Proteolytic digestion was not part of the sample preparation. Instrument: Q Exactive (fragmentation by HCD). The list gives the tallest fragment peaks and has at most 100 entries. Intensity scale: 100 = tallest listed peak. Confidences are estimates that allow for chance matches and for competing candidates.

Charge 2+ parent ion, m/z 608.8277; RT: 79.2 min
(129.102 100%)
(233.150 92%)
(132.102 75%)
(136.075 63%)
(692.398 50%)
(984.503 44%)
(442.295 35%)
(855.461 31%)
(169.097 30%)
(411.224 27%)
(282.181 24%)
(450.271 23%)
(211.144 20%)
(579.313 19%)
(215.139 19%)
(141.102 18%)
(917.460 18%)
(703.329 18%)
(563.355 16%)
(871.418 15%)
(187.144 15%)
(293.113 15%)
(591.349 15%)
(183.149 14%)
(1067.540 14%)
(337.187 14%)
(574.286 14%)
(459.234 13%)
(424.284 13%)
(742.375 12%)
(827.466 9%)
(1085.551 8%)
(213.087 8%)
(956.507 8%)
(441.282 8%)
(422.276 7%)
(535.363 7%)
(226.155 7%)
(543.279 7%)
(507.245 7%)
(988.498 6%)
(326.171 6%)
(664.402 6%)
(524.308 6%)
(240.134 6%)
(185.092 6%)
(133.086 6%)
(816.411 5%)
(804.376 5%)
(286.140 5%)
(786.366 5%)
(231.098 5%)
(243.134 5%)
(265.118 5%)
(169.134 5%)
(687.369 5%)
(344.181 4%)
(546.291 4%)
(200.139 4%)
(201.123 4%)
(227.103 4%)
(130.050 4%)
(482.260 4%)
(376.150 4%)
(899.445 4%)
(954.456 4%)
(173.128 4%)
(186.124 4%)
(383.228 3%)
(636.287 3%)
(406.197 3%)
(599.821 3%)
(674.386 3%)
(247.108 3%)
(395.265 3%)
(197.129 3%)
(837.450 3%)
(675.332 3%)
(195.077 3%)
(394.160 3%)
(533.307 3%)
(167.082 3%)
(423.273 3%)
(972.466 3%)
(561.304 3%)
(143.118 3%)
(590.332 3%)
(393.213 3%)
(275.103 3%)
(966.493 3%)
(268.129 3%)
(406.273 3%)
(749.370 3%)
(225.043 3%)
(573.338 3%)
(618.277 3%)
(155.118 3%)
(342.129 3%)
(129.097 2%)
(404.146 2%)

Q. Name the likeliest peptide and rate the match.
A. LPAPALEYETL, probability 0.98

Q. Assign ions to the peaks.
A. 132.10 y1, 136.08 immonium Y, 141.10 internal PA-CO, 169.10 internal PA, 183.15 a2, 211.14 b2, 213.09 internal ET-H2O, 215.14 y2-H2O, 231.10 internal ET, 233.15 y2, 240.13 internal APA, 243.13 internal LE, 265.12 internal EY-CO, 275.10 internal EY-H2O, 282.18 b3, 293.11 internal EY, 337.19 internal PAPA, 344.18 y3-H2O, 376.15 internal YET-H2O, 394.16 internal YET, 406.20 internal LEY, 411.22 internal PALE, 422.28 a5, 450.27 b5, 507.25 y4-H2O, 535.36 a6, 563.36 b6, 574.29 internal PALEY, 579.31 internal PAPALE, 599.82 precursor-H2O(2+), 636.29 y5-H2O, 664.40 a7, 674.39 b7-H2O, 692.40 b7, 703.33 internal PALEYE, 749.37 y6-H2O, 827.47 a8, 837.45 b8-H2O, 855.46 b8, 917.46 y8-H2O, 956.51 a9, 966.49 b9-H2O, 984.50 b9, 988.50 y9-H2O, 1067.54 b10-H2O, 1085.55 b10

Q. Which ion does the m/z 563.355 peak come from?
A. Ion b6 is the peak at m/z 563.355: the first 6 residues (LPAPAL), charge 1+.

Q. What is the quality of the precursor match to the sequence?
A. Computed m/z 608.8266, giving +1.8 ppm error.